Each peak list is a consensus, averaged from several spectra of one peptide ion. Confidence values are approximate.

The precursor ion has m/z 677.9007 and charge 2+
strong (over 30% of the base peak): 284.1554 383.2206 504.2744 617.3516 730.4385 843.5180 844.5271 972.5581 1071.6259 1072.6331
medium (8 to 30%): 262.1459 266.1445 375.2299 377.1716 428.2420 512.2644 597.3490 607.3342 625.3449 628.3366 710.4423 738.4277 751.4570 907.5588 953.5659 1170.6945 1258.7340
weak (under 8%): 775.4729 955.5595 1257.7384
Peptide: PSVVELLLEISR
Estimated confidence: confident
Modified residues: none
Molecular formula: C61H107N15O19
Calculated monoisotopic mass: 1353.7868 Da
Residues the ladder does not order: S11-R12
Identified fragments: 262.1459 (y2) | 266.1445 (b3-18) | 284.1554 (b3) | 375.2299 (y3) | 383.2206 (b4) | 504.2744 (y4) | 512.2644 (b5) | 597.3490 (a6) | 607.3342 (b6-18) | 617.3516 (y5) | 625.3449 (b6) | 710.4423 (a7) | 730.4385 (y6) | 738.4277 (b7) | 843.5180 (y7) | 844.5271 (y7 isotope) | 972.5581 (y8) | 1071.6259 (y9) | 1072.6331 (y9 isotope) | 1170.6945 (y10) | 1257.7384 (y11) | 1258.7340 (y11 isotope)

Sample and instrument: Organism(s): Zea mays. Fragmentation was done with CID.